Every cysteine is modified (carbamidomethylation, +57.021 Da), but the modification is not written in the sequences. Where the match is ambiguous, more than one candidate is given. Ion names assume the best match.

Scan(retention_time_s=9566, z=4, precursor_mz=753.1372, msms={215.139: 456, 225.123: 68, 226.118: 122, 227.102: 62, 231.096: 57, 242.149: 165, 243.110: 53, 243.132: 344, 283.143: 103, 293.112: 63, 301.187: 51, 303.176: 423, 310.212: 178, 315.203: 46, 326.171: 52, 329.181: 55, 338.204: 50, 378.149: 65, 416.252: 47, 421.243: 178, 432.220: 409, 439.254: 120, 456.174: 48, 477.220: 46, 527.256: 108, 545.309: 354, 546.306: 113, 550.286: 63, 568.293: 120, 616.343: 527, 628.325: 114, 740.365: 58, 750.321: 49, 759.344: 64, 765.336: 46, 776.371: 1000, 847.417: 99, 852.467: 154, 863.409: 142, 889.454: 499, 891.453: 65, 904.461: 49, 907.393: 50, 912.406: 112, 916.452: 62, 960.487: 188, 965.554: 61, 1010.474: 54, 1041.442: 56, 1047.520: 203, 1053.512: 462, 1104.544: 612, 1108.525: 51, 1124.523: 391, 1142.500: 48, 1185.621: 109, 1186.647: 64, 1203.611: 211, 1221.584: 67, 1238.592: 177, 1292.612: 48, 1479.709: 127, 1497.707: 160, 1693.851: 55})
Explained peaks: 215.139 -> a2; 225.123 -> b2-H2O; 231.096 -> TE internal; 243.132 -> b2; 303.176 -> y2; 310.212 -> PVI internal; 329.181 -> GSAL internal; 338.204 -> b3-H2O; 432.220 -> y3; 439.254 -> b4-H2O; 545.309 -> y4; 568.293 -> b5-H2O; 616.343 -> y5; 740.365 -> b13-H2O²⁺; 759.344 -> y6-NH3; 776.371 -> y6; 847.417 -> b15²⁺; 889.454 -> y7; 960.487 -> y8; 1047.520 -> y9; 1104.544 -> y10; 1185.621 -> y11-H2O; 1203.611 -> y11; 1479.709 -> b13-H2O; 1497.707 -> b13; 1693.851 -> b15
Leading candidate: ELLTEFGYKGEETPVIVGSALCALEQR [99%]
Calculated monoisotopic mass: 3008.5165 Da
Precursor mass error: +1.1 ppm
Share of listed intensity explained: 64%
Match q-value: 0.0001
Protein's organism: Mus musculus
Precursor neutral mass: 3008.520 Da

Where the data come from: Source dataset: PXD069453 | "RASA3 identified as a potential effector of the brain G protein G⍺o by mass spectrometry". Source species: Mus musculus. Experimental condition: material: whole brain lysate immunoprecipitate; treatment: control IgG IP; extract: gel plug in-gel tryptic digest. The peptides result from digestion with trypsin. Spectra were acquired on Q Exactive Plus.